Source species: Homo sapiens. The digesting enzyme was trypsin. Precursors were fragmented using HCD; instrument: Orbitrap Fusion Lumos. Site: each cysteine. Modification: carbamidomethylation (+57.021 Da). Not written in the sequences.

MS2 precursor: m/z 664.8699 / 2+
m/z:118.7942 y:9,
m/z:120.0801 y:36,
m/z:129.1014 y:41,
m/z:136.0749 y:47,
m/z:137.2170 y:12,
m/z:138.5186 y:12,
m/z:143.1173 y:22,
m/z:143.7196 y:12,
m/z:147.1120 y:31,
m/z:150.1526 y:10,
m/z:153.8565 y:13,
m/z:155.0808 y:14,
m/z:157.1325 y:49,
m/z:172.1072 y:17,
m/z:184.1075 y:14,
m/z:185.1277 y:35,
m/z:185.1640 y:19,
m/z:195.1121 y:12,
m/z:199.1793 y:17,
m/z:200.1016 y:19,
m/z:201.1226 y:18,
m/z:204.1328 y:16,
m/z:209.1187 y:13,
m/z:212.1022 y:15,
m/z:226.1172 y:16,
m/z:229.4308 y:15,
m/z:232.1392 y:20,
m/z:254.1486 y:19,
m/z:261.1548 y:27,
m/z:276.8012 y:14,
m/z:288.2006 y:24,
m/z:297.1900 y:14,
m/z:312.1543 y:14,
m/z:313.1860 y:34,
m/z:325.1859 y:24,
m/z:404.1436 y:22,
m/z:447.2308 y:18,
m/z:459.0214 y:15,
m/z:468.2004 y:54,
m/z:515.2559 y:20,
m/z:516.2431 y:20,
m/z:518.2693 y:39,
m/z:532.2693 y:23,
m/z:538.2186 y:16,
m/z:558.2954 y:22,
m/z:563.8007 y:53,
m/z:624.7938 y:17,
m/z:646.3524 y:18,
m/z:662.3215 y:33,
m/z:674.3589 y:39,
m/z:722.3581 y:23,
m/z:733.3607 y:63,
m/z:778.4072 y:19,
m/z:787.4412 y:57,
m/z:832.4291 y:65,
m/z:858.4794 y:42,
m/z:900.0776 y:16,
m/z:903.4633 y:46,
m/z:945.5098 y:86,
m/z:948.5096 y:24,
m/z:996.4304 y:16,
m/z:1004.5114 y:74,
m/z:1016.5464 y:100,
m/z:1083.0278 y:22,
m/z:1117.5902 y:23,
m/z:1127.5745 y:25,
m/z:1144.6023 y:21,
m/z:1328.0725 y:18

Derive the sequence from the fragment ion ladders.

A neutral mass of 1327.725 Da follows from the precursor at m/z 664.8699 with charge 2+.

Stepping through the y ions from the C-terminus, beginning from water plus a proton (19.018):
y1 147.1120: +128.0942 = K
y2 204.1328: +57.0208 = G
y3 261.1548: +57.0220 = G
y4 447.2308: +186.0760 = W
y5 518.2693: +71.0385 = A
y ion 674.3589: +156.0896 = maybe R, or G + V; order not shown
y ion 787.4412: +113.0823 = L/I
y ion 858.4794: +71.0382 = A
y ion 945.5098: +87.0304 = S
y ion 1016.5464: +71.0366 = A
y ion 1144.6023: +128.0559 = Q
Delta mass, final y ion to intact peptide (MH+): 184.13 = maybe A + L/I; order not shown

Reading from the N-terminal end, the b series starts at a proton (1.007):
b2 185.1277: +184.1204 = maybe A + L/I; order not shown
b3 313.1860: +128.0583 = Q

Together the steps give <184.1204>QASAL<156.0896>AWGGK, with each open stretch written as its mass. Mass does not tell L from I, so L stands for either.

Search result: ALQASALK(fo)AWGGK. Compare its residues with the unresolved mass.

AL accounts for the 184.1204 gap (calc. 184.121).
K(fo) accounts for the 156.0896 gap (calc. 156.090).
Calculated mass 1327.725 Da; observed 1327.725 Da.

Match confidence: 0.90
Fragment assignments:
- 1016.5464: y10
- 945.5098: y9
- 787.4412: y7
- 563.8007: y11-18^2+
- 157.1325: a2
- 858.4794: y8
- 129.1014: y1-18
- 518.2693: y5
- 674.3589: y6
- 185.1277: b2
- 313.1860: b3
- 147.1120: y1
- 261.1548: y3
- 1127.5745: y11-17
- 1144.6023: y11
- 447.2308: y4
- 204.1328: y2